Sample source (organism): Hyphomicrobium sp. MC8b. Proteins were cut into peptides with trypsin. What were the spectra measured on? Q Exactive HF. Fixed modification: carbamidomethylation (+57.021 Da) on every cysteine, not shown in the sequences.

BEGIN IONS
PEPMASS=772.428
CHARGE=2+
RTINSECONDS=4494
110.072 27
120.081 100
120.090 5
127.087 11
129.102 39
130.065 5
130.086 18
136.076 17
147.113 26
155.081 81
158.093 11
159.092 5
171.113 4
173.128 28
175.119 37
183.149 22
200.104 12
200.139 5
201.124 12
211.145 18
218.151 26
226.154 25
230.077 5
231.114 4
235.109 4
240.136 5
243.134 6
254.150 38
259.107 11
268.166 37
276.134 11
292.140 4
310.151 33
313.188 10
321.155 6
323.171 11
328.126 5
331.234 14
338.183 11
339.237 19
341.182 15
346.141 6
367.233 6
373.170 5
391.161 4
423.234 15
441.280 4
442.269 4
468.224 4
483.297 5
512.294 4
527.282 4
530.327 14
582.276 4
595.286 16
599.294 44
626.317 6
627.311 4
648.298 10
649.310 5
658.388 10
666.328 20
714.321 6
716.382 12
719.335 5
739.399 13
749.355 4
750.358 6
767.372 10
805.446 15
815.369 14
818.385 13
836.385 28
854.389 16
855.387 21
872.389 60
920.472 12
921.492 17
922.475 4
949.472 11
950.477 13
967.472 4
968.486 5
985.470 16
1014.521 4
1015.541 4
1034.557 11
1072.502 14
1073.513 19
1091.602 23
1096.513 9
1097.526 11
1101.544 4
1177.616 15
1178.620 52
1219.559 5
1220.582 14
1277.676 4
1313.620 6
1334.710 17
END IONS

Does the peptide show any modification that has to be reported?
No, none.

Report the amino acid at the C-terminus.
It is lysine (K).

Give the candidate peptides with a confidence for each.
1) LPGVSGLDFQAQLAK - confident, 99%

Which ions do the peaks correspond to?
imm F 120.081 | y1-H2O 129.102 | internal PGV 254.150 | b3 268.166 | y2 218.151 | y1 147.113 | a2 183.149 | a4 339.237 | y1-NH3 130.086 | b2 211.145 | y11 1177.616 | internal PGVS 341.182 | y7 805.446 | y5 530.327 | y3 331.234 | b8 739.399 | y8 920.472 | y2-NH3 201.124 | internal AQL 313.188 | y6 658.388 | b4 367.233 | y2-H2O 200.139 | internal SGLD 373.170 | y9-H2O 1015.541 | y4-NH3 442.269 | y4-H2O 441.280 | internal DFQ 391.161 | b10 1014.521

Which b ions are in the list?
b2, b3, b4, b8 and b10.

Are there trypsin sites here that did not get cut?
It has none.

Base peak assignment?
The ion imm F accounts for m/z 120.081: the immonium ion of phenylalanine.